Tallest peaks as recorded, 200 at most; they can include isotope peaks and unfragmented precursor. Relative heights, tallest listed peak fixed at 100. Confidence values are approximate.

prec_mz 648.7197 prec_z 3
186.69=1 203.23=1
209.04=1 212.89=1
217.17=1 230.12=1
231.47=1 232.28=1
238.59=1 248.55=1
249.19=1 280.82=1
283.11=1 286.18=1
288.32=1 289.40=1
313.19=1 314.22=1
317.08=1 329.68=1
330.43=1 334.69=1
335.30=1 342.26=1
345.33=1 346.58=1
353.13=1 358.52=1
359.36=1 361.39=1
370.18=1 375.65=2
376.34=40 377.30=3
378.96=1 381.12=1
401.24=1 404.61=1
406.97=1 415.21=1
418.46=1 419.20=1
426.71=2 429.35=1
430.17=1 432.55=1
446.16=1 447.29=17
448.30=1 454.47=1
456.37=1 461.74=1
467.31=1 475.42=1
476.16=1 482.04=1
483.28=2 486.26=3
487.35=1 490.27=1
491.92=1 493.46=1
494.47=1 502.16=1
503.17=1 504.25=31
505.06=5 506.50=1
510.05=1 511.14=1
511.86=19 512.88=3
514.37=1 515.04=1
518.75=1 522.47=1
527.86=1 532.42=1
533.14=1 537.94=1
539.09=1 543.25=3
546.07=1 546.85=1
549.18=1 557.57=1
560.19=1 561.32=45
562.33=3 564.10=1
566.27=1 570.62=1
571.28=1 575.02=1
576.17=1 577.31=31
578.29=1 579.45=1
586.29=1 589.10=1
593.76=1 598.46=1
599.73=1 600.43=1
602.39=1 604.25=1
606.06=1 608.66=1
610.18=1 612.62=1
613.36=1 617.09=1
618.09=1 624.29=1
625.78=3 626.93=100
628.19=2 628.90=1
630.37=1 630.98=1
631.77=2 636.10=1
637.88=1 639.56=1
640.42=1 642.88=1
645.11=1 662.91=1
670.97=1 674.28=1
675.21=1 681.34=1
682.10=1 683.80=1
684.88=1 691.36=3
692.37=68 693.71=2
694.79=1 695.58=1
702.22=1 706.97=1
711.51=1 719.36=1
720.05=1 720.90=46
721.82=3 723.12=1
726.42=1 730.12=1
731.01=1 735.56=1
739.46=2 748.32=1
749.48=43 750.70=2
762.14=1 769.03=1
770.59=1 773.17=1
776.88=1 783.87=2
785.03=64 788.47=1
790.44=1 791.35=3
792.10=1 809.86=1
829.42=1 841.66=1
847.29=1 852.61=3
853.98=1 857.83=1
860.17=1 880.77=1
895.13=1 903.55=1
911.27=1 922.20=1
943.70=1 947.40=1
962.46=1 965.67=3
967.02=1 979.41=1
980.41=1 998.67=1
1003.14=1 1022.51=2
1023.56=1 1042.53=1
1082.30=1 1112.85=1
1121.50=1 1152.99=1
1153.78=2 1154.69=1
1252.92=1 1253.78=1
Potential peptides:
* (+229.16)-LLDPALLGMVMGGAK(+229.16), probability 99%
Modified residues: a TMT 6/10/11-plex tag on the N-terminus and a TMT 6/10/11-plex tag on K15
Share of listed intensity explained: 82%
Cleavages seen: 9 of 14
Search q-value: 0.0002
Protein match: Pre-rrna-processing protein esf2 (PAPYR_1375, A0ABQ8UST1)
Organism: Paratrimastix pyriformis
Order not shown by the fragments: L1-L6
Fragment annotation:
376.34 y1
447.29 y2
504.25 y3
561.32 y4
692.37 y5
791.35 y6
852.61 b6
965.67 b7
511.86 b8++
577.31 b9++
626.93 b10++
720.90 b12++
749.48 b13++
785.03 b14++
486.26 y3-H2O
377.30 y1 iso1
448.30 y2 iso1
487.35 y3-H2O iso1
505.06 y3 iso1
562.33 y4 iso1

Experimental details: The origin of the sample is Paratrimastix pyriformis. Experimental condition: material: cells; tmt channels: differential centrifugation subcellular fractions (LOPIT). The protease used was trypsin. Instrument: Orbitrap Fusion, CID. Fragments were measured at unit resolution, so match them within 0.5 m/z.